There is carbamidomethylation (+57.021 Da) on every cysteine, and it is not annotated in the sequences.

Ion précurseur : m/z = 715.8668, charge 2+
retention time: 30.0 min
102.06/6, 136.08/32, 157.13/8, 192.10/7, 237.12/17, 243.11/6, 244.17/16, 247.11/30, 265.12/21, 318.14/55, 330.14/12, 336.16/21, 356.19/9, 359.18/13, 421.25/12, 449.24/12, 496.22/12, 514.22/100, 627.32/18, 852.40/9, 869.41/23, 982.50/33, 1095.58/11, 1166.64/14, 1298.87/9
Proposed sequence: YTAILNQIPSHSS - firm, 99%
Molecular formula: C63H99N17O21; Calculated mass: 1429.7201 Da
Fragment ions:
102.06/6 (n/a), 136.08/32 (Imm-Y), 157.13/8 (n/a), 192.10/7 (n/a), 237.12/17 (a2), 243.11/6 (internal NQ), 244.17/16 (n/a), 247.11/30 (b2-H2O), 265.12/21 (b2), 318.14/55 (b3-H2O), 330.14/12 (y3), 336.16/21 (b3), 356.19/9 (internal LNQ), 359.18/13 (n/a), 421.25/12 (n/a), 449.24/12 (b4), 496.22/12 (y5-H2O), 514.22/100 (y5), 627.32/18 (y6), 852.40/9 (y8-NH3), 869.41/23 (y8), 982.50/33 (y9), 1095.58/11 (y10), 1166.64/14 (n/a), 1298.87/9 (n/a)

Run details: The sample was obtained from Homo sapiens. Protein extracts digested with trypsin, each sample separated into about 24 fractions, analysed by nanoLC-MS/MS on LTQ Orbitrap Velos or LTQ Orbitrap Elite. Peptide fragmentation: HCD.